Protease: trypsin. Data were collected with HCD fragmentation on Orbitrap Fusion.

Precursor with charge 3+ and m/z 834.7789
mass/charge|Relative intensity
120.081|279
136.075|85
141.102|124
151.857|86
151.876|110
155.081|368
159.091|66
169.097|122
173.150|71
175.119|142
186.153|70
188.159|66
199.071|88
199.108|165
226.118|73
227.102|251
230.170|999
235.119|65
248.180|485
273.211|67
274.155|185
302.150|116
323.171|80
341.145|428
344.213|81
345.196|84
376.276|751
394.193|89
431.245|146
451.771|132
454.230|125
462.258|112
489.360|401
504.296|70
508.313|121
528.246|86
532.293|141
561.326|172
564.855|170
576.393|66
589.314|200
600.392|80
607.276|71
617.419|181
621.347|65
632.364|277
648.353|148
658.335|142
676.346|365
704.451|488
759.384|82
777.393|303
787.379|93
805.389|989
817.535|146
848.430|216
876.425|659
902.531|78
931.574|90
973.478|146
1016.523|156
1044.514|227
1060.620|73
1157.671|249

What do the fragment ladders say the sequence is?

Given a precursor m/z of 834.7789 and a charge of 3+, the neutral mass equals 2501.315 Da.

Reading from the C-terminal end, the y series starts at water plus a proton (19.018):
y1 376.276: +357.258 = K(+229.16)
y2 489.360: +113.084 = L/I
y3 617.419: +128.059 = Q
y4 704.451: +87.032 = S
y5 817.535: +113.084 = L/I
y6 931.574: +114.039 = N
y7 1060.620: +129.046 = E
y8 1157.671: +97.051 = P
Remaining mass between the last y ion and MH+: 1344.65 = a gap, left open

The b ions, taken from the N-terminus, build up from a proton (1.007):
b? 344.213: +343.206 = possibly N, or G + G, after taking off the terminal +229.16
b? 431.245: +87.032 = S
b? 532.293: +101.048 = T
b? 589.314: +57.021 = G
b? 676.346: +87.032 = S
b? 805.389: +129.043 = E
b? 876.425: +71.036 = A
b? 973.478: +97.053 = P
b? 1044.514: +71.036 = A

Across the two ladders, b 1044.514 to the complement of y 1157.671: 301.14 = a gap, left open

Partial sequence: [343.206 Da]STGSEAPA[301.14 Da]PENLSQLK(tmt). L is written for L/I.

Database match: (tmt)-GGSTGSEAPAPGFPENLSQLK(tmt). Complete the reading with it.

343.206 Da is (tmt)-GG, whose residues add up to 343.206.
301.14 Da is PGF, whose residues add up to 301.143.
Whole peptide: calculated 2501.317 Da, measured 2501.315.

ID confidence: firm, 99%
Annotated peaks: 230.170 -> whole tag, 805.389 -> b7, 376.276 -> y1, 876.425 -> b8, 704.451 -> y4, 341.145 -> int. PEN, 489.360 -> y2, 155.081 -> int. PG, 676.346 -> b6, 777.393 -> a7, 120.081 -> Imm-F, 227.102 -> int. PE, 1157.671 -> y8, 1044.514 -> b10, 848.430 -> a8, 589.314 -> b5, 617.419 -> y3, 199.108 -> int. PE-CO, 1016.523 -> a10, 648.353 -> a6, 973.478 -> b9, 431.245 -> b3, 817.535 -> y5, 658.335 -> b6-H2O, 532.293 -> b4, 454.230 -> int. PENL, 141.102 -> int. AP-CO, 169.097 -> int. AP, 302.150 -> int. PGF, 787.379 -> b7-H2O, 931.574 -> y6, 528.246 -> int. PGFPE, 344.213 -> b2, 323.171 -> int. PAPG, 600.392 -> y3-NH3, 226.118 -> int. APG, 1060.620 -> y7, 504.296 -> a4